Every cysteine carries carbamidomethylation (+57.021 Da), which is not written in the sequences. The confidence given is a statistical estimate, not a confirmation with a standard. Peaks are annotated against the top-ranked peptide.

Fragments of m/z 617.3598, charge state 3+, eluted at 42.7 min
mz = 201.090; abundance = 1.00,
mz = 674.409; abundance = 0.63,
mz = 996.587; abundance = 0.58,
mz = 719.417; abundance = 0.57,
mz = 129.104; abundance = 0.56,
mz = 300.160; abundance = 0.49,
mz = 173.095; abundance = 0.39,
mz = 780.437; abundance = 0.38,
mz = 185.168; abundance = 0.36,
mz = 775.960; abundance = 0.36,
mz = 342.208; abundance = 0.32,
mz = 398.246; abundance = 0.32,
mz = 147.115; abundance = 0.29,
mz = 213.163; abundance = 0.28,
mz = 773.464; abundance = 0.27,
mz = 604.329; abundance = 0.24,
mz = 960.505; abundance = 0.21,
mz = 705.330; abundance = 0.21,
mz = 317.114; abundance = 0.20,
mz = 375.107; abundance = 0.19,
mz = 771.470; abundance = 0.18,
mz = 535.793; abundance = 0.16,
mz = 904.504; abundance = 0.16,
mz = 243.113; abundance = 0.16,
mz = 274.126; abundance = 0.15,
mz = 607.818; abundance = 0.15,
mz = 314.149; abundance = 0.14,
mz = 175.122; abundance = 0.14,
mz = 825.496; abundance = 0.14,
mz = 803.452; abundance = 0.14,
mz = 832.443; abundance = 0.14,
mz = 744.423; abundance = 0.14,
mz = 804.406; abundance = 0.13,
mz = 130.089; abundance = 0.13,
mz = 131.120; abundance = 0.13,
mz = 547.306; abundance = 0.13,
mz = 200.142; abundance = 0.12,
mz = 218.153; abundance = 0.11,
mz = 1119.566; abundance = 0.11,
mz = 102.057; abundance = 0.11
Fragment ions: 147.115 y1, 218.153 y2, 771.470 y7, 996.587 y9, 719.417 y14^2+, 775.960 y15^2+, 825.496 y16^2+, 201.090 b2, 300.160 b3, 129.104 y1-H2O, 130.089 y1-NH3, 200.142 y2-H2O, 173.095 a2, 185.168 internal-VL-CO, 213.163 internal-VL, 243.113 internal-GNA, 314.149 internal-GNAA, 342.208 internal-EVL, 102.057 imm. E
Best candidate: AEVLGNAAKPQPITELAK
Match confidence: 0.90
Explained intensity: 59%
Bond coverage: 7 of 17
Measured neutral mass: 1849.058 Da
Order taken from the database: A1-E2, G5-K9, P10-Q11, P12-L16

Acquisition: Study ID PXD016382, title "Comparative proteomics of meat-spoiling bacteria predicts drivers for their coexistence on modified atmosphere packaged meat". Sample details: material: bacterial cells; medium: meat simulation medium; time: exponential growth phase. Enzyme used for proteolysis: trypsin. MS/MS on Q Exactive HF-X, fragmentation by HCD.